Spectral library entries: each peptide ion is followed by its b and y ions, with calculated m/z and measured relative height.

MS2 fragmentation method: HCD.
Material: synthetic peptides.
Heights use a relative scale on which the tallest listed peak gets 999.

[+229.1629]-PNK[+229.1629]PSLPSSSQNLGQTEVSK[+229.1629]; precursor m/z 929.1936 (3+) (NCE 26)
376.276 140 y1
399.766 130 b3++
463.308 290 y2
548.350 340 b6++
562.376 200 y3
602.840 50 y9++
640.392 110 b8++
666.870 40 y10++
683.908 50 b9++
691.419 220 y4
727.424 130 b10++
791.454 230 b11++
792.466 400 y5
798.524 70 b3
845.944 300 y14++
848.475 480 b12++
905.017 999 b13++
920.525 140 y6
933.528 320 b14++
977.547 569 y7
994.529 80 y17++
997.557 400 b15++
1048.081 160 b16++
1090.631 90 y8
1095.693 150 b6
1112.602 210 b17++
1204.673 100 y9
1205.653 50 b19++

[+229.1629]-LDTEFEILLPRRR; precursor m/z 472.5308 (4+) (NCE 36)
175.119 599 y1
292.691 90 y4++
331.220 40 y2
343.254 300 b1
349.233 180 y5++
405.775 569 y6++
458.281 999 b2
462.317 979 y7++
526.838 989 y8++
559.329 839 b3
584.374 30 y4
600.372 679 y9++
664.893 70 y10++
688.371 999 b4
835.440 130 b5
964.482 80 b6

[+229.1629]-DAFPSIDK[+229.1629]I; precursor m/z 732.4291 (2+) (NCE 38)
345.197 709 b1
416.234 999 b2
451.281 30 y6++
489.360 989 y2
563.303 929 b3
604.387 200 y3
660.355 50 b4
666.882 110 b8++
717.471 90 y4
747.387 120 b5
804.503 100 y5
860.472 70 b6
901.556 669 y6
975.498 270 b7
1048.624 90 y7
1119.661 110 y8

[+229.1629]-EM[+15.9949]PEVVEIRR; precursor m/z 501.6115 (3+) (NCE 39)
175.119 999 y1
222.656 767 y3++
287.177 101 y4++
331.220 484 y2
336.711 232 y5++
359.213 383 b1
386.245 747 y6++
444.304 192 y3
450.767 20 y7++
499.293 363 y8++
506.248 636 b2
573.347 272 y4
664.858 30 b9++
672.415 242 y5
732.344 172 b4
771.484 101 y6
831.412 50 b5
997.579 40 y8

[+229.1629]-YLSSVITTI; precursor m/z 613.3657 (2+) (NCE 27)
132.102 70 y1
233.150 599 y2
334.197 200 y3
393.234 20 b1
447.281 100 y4
506.318 30 b2
593.350 30 b3
680.382 220 b4
779.450 999 b5
892.534 969 b6
993.582 450 b7
1094.630 20 b8

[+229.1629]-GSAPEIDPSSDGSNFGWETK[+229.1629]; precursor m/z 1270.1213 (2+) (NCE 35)
287.192 70 b1
374.224 240 b2
376.276 210 y1
445.261 430 b3
477.323 240 y2
542.314 20 b4
606.366 140 y3
671.356 340 b5
784.440 160 b6
792.445 80 y4
820.891 20 y13++
849.467 180 y5
899.467 999 b7
996.535 110 y6
1083.552 30 b9
1110.578 50 y7
1170.584 20 b10
1197.610 30 y8
1254.632 250 y9
1285.611 120 b11
1342.632 10 b12
1369.659 40 y10
1429.664 10 b13
1456.691 30 y11
1543.707 50 b14
1640.775 320 y13
1747.797 10 b16
1755.802 30 y14

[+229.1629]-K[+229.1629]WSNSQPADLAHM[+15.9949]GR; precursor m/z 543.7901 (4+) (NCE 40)
175.119 220 y1
232.140 130 y2
258.621 120 y4++
294.140 50 y5++
294.218 100 b1++
350.682 20 y6++
379.176 80 y3
387.257 150 b2++
430.773 310 b3++
487.795 789 b4++
492.240 20 y9++
516.235 170 y4
531.311 719 b5++
587.428 60 b1
595.340 999 b6++
643.867 20 b7++
679.385 70 b8++
700.356 60 y6
736.899 529 b9++
773.507 20 b2
793.441 30 b10++
815.383 60 y7
886.420 40 y8
974.582 30 b4
983.473 30 y9
1061.614 50 b5
1189.673 50 b6

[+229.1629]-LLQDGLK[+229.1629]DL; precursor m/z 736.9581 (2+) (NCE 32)
343.254 500 b1
456.338 290 b2
565.835 10 y8++
584.397 160 b3
604.387 110 y3
613.897 240 b7++
671.411 999 b8++
699.424 729 b4
717.471 20 y4
756.445 40 b5
774.492 659 y5
869.529 50 b6
889.519 130 y6
1017.578 140 y7
1130.662 180 y8

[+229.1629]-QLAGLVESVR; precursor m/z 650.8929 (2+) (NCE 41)
175.119 989 y1
274.187 130 y2
358.229 969 b1
361.219 579 y3
471.313 430 b2
490.262 90 y4
542.350 310 b3
589.330 70 y5
599.371 909 b4
702.414 60 y6
712.456 999 b5
759.436 240 y7
811.524 330 b6
830.473 400 y8
940.567 220 b7
943.557 430 y9
1027.599 90 b8

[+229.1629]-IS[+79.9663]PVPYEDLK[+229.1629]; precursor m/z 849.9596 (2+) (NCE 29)
343.254 490 b1
376.276 360 y1
489.360 999 y2
497.276 40 y6++
510.253 500 b2
604.387 170 y3
706.374 380 b4
733.429 80 y4
896.493 30 y5
993.545 869 y6
1092.614 40 y7
1095.532 20 b7
1189.667 769 y8
1210.559 110 b8
1356.665 20 y9

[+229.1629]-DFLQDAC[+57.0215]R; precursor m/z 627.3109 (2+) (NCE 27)
175.119 180 y1
335.150 20 y2
345.197 240 b1
406.187 999 y3
492.266 60 b2
521.214 30 y4
605.350 70 b3
649.272 30 y5
733.408 40 b4
762.356 20 y6
848.435 300 b5
909.425 70 y7
919.472 50 b6
1079.503 30 b7

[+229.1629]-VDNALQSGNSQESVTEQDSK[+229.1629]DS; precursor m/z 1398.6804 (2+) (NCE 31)
329.239 220 b1
444.266 809 b2
558.308 210 b3
578.335 120 y3
629.346 390 b4
665.367 999 y4
742.430 519 b5
780.394 220 y5
870.488 519 b6
908.452 240 y6
957.520 200 b7
1014.542 70 b8
1037.495 150 y7
1128.585 130 b9
1138.542 350 y8
1215.617 60 b10
1234.565 10 y21++
1237.611 80 y9
1288.646 110 b20++
1324.643 190 y10
1343.675 70 b11
1346.159 400 b21++
1453.686 60 y11
1472.718 90 b12
1559.750 30 b13
1581.744 20 y12
1658.818 30 b14
1668.776 20 y13
1839.841 20 y15
1926.873 10 y16